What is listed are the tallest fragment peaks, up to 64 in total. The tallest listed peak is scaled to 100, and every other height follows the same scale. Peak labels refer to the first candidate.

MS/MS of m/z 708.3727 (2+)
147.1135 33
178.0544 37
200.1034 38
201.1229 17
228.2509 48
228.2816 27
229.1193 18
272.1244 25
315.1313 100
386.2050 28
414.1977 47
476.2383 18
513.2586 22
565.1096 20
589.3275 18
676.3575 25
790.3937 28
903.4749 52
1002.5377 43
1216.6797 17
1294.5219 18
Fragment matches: y1 +K 147.1135, y4 +AEE 476.2383, y5 +L 589.3275, y6 +S 676.3575, y7 +N 790.3937, y8 +L 903.4749, y9 +V 1002.5377, b2 +[Carbamyl]-GV 200.1034, b3 +D 315.1313, b4 +V 414.1977, b5 +V 513.2586, a4 386.2050, internal SL 201.1229
Possible peptides:
1) [Carbamyl]-GVDVVLNSLAEEK - probable
PTMs: carbamylation on the N-terminus | Monoisotopic mass: 1414.7304 Da | Precursor mass error: +0.3 ppm | Explained intensity: 69% | Bonds covered: 9 of 12

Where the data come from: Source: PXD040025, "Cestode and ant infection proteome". Taxonomy: Temnothorax nylanderi. Cleaved with trypsin. Measured on Q Exactive HF (HCD).